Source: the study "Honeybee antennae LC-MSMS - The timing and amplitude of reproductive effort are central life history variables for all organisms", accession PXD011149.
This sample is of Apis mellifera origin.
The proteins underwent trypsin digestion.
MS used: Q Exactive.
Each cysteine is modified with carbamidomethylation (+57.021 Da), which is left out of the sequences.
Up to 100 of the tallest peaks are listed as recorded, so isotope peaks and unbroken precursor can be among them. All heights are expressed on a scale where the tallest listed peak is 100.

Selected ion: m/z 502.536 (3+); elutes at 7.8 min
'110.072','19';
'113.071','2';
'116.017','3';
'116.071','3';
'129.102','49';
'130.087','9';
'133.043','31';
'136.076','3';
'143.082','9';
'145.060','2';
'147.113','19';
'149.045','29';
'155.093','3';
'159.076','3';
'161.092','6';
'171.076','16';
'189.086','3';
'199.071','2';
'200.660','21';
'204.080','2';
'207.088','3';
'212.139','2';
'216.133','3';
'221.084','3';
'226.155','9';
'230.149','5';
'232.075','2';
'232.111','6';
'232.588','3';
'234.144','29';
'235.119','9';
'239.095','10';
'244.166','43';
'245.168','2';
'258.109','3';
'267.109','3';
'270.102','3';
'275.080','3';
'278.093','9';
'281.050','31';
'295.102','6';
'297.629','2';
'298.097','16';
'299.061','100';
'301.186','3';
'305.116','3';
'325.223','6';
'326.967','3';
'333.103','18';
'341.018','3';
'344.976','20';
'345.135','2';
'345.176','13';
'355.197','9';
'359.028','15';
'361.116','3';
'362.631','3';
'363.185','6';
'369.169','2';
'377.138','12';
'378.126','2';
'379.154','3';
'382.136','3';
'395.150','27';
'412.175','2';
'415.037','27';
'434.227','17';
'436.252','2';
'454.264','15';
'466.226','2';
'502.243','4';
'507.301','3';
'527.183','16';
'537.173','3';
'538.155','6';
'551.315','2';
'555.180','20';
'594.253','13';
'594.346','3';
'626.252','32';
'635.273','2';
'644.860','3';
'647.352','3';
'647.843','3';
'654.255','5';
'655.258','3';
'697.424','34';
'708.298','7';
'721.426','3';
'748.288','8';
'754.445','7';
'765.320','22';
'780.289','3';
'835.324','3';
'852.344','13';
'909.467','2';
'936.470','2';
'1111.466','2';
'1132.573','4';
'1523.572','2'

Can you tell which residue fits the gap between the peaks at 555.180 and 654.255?
Between the peaks lies a gap of 99.075, matching valine (V), for which the residue mass is 99.068.

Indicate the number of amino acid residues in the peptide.
Residues: 13.

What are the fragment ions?
m/z 147.113: y1
m/z 234.144: y2
m/z 363.185: y3
m/z 434.227: y4
m/z 594.253: y5
m/z 297.629: y5++
m/z 708.298: y6
m/z 765.320: y7
m/z 852.344: y8
m/z 1111.466: y10
m/z 395.150: b3
m/z 555.180: b4
m/z 278.093: b4++
m/z 654.255: b5
m/z 129.102: y1-H2O
m/z 130.087: y1-NH3
m/z 216.133: y2-H2O
m/z 345.176: y3-H2O
m/z 748.288: y7-NH3
m/z 835.324: y8-NH3
m/z 377.138: b3-H2O
m/z 537.173: b4-H2O
m/z 780.289: b7-H2O
m/z 133.043: a1
m/z 527.183: a4
m/z 626.252: a5
m/z 361.116: internal CAE
m/z 110.072: imm H
m/z 655.258: b5 iso1

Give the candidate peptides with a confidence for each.
- CPHCVSGNCAESK (99%)

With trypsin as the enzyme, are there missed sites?
Zero.